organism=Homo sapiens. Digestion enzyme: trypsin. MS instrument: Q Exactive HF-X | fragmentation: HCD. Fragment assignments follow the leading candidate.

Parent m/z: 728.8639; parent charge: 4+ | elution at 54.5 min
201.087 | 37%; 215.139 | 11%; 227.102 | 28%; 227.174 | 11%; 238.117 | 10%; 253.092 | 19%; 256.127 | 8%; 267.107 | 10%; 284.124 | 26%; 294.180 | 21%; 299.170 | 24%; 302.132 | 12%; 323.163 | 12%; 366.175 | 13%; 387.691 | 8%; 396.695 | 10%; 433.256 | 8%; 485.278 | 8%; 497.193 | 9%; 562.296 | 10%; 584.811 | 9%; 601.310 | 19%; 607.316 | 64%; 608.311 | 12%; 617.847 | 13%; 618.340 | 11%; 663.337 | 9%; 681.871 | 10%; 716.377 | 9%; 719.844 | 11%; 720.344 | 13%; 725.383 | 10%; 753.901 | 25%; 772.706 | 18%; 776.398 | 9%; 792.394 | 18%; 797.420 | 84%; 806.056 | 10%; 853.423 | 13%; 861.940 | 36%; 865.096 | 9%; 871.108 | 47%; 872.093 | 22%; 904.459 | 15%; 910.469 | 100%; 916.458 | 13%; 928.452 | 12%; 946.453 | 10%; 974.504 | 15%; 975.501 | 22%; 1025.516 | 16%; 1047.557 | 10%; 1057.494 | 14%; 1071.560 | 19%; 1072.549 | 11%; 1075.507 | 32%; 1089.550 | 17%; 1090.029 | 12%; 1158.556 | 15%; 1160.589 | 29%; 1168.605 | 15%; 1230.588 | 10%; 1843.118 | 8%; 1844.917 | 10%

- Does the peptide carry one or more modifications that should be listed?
  No, none to report.

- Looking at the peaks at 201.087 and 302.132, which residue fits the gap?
  Peak-to-peak difference 101.045; matches threonine (T), residue mass 101.048.

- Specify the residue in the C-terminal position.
  K, lysine.

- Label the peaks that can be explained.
  201.087 (b2); 227.102 (internal EP); 267.107 (internal HE); 284.124 (b3-H2O); 294.180 (y2); 302.132 (b3); 366.175 (internal VHE); 433.256 (internal PVVH); 497.193 (internal HETE); 562.296 (internal PVVHE); 607.316 (y17+++); 617.847 (y11++); 681.871 (y12++); 716.377 (b7-H2O); 725.383 (y13++); 753.901 (y14++); 772.706 (y21+++); 797.420 (y15++); 853.423 (y16-NH3++); 861.940 (y16++); 871.108 (y24+++); 910.469 (y17++); 928.452 (y26+++); 946.453 (b9-H2O); 1025.516 (y19++); 1075.507 (b10-H2O); 1090.029 (y20++); 1158.556 (y21++)

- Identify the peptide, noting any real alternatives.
  EATPVVHETEPESGSQPRPAVLSGYFK
Certainty: 0.99

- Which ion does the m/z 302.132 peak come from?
  The peak at m/z 302.132 is b3: the first 3 residues (EAT), charge 1+.

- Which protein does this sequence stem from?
  Protein PRRC2C (PRRC2C, Q9Y520), residues 639 to 665.

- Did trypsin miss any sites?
  There are none.